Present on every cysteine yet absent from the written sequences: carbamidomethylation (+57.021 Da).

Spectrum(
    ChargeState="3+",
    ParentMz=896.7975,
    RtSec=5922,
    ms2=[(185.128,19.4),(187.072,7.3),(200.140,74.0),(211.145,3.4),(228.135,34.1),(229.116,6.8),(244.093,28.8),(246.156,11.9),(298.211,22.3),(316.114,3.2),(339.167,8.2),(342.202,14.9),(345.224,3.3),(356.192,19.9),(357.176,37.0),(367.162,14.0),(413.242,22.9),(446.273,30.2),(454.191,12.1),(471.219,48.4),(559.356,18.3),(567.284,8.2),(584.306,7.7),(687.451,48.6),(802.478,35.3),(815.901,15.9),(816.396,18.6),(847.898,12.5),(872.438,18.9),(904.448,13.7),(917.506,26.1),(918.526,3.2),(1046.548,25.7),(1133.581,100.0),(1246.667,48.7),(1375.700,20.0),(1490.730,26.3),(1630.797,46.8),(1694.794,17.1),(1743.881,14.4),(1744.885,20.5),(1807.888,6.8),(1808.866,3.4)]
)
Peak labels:
y(2): 246.156
y(3): 345.224
y(4): 446.273
y(5): 559.356
y(6): 687.451
y(7): 802.478
y(8): 917.506
y(9): 1046.548
y(10): 1133.581
y(11): 1246.667
y(12): 1375.700
y(13): 1490.730
y(15): 1694.794
y(15)++: 847.898
y(16): 1807.888
y(16)++: 904.448
b(2): 228.135
b(3): 356.192
b(4): 471.219
b(5): 584.306
y(15)-CH4SO: 1630.797
y(15)-CH4SO++: 815.901
y(16)-CH4SO: 1743.881
y(16)-CH4SO++: 872.438
b(3)-NH3: 339.167
b(4)-NH3: 454.191
a(2): 200.140
int(IA): 185.128
int(DI): 229.116
int(QD): 244.093
int(IIA): 298.211
int(DII): 342.202
int(LQD): 357.176
int(DIIA): 413.242
y(15)-CH4SO++ 13C: 816.396
y(16)-CH4SO 13C: 1744.885
Assignment: NLQDIIAILGM[Oxidation]DELSEDDKLTVAR
Reliability: firm, 99%
Modifications: oxidation on M11 | Formula: C114H194N30O42S | Calculated monoisotopic mass: 2687.3688 Da | Precursor mass error: +0.7 ppm | Share of listed intensity explained: 96% | Bonds covered: 18 of 23 | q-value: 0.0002 | Residues the ladder does not order: N1-L2, I6-I8, G10-M11, A23-R24

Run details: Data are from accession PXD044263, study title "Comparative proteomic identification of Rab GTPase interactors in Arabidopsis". The sample was taken from Arabidopsis thaliana. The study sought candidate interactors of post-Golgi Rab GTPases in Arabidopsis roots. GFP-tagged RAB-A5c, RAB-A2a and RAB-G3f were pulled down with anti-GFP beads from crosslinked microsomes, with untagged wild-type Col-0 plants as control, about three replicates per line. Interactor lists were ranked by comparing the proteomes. Sample conditions: strain: Col-0; material: roots; treatment: naphthyl acetic acid; dose: 5 µM; time: 3 days after treatment (17 days growth); medium: 0.3x Murashige and Skoog, 1% sucrose, liquid; extract: anti-GFP co-immunoprecipitation of crosslinked microsomes. Proteins were proteolysed with trypsin. Which instrument? Q Exactive.